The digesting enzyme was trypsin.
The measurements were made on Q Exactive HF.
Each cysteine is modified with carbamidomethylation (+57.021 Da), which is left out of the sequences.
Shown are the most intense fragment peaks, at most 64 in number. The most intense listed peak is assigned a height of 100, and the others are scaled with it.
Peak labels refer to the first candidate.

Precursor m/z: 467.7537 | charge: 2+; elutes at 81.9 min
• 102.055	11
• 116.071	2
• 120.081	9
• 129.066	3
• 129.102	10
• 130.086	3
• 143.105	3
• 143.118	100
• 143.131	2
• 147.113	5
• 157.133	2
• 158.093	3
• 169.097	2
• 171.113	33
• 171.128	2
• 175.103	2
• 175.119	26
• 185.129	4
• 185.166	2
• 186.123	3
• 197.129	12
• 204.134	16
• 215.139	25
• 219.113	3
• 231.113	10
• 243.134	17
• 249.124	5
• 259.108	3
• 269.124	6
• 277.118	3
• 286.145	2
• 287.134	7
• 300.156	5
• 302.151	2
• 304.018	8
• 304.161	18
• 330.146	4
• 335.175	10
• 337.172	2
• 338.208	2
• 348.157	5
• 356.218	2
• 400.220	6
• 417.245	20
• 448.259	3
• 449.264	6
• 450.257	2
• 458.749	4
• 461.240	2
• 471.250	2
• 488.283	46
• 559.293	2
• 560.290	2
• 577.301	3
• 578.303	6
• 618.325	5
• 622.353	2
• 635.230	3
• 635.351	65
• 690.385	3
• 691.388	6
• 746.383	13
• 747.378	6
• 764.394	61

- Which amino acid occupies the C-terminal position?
  Arginine, R.

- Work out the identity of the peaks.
  175.12 -> y1; 304.16 -> y2; 417.25 -> y3; 488.28 -> y4; 635.35 -> y5; 764.39 -> y6; 171.11 -> b2; 300.16 -> b3; 158.09 -> y1-NH3; 287.13 -> y2-NH3; 400.22 -> y3-NH3; 618.33 -> y5-NH3; 746.38 -> y6-H2O; 143.12 -> a2; 458.75 -> parent-H2O++; 157.13 -> internal AL-CO; 185.13 -> internal AL; 219.11 -> internal FA; 249.12 -> internal EF-CO; 259.11 -> internal EF-H2O; 277.12 -> internal EF; 330.15 -> internal EFA-H2O; 348.16 -> internal EFA; 461.24 -> internal LEFA; 102.06 -> immonium E; 120.08 -> immonium F

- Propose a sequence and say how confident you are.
  GLEFALER
Posterior probability: 99%
Further peaks fit a co-eluting peptide: EILEIMGK, charge 2, m/z 466.76; its peaks: 147.11 -> y1; 204.13 -> y2; 243.13 -> b2; 335.18 -> y3; 356.22 -> b3; 448.26 -> y4; 577.30 -> y5; 690.39 -> y6